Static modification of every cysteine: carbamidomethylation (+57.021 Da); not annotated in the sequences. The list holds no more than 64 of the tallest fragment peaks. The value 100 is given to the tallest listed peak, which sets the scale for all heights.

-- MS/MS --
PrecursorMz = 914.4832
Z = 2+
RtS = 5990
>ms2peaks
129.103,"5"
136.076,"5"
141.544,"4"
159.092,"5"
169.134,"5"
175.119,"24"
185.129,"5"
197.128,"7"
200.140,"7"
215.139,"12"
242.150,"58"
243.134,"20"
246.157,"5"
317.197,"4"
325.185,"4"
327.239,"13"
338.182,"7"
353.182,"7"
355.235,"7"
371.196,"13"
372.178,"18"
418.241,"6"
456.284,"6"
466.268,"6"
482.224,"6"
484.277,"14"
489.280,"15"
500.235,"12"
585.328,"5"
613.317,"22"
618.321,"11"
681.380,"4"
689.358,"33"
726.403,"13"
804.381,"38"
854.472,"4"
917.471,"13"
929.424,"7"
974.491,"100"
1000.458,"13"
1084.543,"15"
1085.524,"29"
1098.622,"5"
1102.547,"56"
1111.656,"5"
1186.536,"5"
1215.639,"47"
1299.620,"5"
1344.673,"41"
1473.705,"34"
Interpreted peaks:
mz,ion
974.491,y10
242.150,b3
1102.547,y11
1215.639,y12
1344.673,y13
804.381,y8
1473.705,y14
689.358,y7
1085.524,y11-NH3
175.119,y1
613.317,b6
243.134,internal LE
372.178,internal LEE
489.280,y5
1084.543,y11-H2O
484.277,b5
371.196,internal ELQ
917.471,y9
327.239,a4
726.403,b7
500.235,internal EELQ
215.139,internal LE-CO
618.321,y6
355.235,b4
353.182,internal ELQ-H2O
456.284,a5
466.268,b5-H2O
418.241,y4
585.328,a6
246.157,y2
854.472,b8
317.197,y3
Sequence: AGILEELQGLDAEATAAR [high, 90%]
Calculated monoisotopic mass: 1826.9374 Da
Precursor error: +7.9 ppm
Bond coverage: 15 of 17
Order not fixed by the main ion series: A1-I3

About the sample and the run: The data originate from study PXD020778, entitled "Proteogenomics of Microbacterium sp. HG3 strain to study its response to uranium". The sample was obtained from Microbacterium sp. Recorded for this sample: strain: HG3. The proteins had been digested by trypsin. Data acquired on Q Exactive HF.